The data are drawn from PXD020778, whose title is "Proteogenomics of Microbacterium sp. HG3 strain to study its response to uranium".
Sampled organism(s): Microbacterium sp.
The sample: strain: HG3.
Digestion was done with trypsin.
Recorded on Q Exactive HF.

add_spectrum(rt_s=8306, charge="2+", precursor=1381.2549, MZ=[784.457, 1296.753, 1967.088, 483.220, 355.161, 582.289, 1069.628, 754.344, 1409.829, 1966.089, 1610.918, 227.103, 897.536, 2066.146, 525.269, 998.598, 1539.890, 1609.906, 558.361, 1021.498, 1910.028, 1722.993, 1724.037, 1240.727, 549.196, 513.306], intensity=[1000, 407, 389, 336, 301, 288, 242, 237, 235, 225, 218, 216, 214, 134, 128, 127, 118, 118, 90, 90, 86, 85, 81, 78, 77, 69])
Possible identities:
1. LTPEQQVGDALAELGGLATLPEANIIK	good, 90%
Modifications: none; Elemental formula: C122H205N31O41; Monoisotopic mass: 2760.4909 Da; Precursor error: +1.6 ppm; Matched intensity: 84%; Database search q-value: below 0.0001
Peak annotations: 227.103 (PE internal), 355.161 (PEQ internal), 483.220 (PEQQ internal), 525.269 (PEANI internal), 558.361 (y5), 582.289 (PEQQV internal), 784.457 (y7), 897.536 (y8), 998.598 (y9), 1021.498 (b10-18), 1069.628 (y10), 1296.753 (y13), 1409.829 (y14), 1609.906 (y16), 1610.918 (y16 iso1), 1722.993 (y17), 1966.089 (y20), 1967.088 (y20 iso1)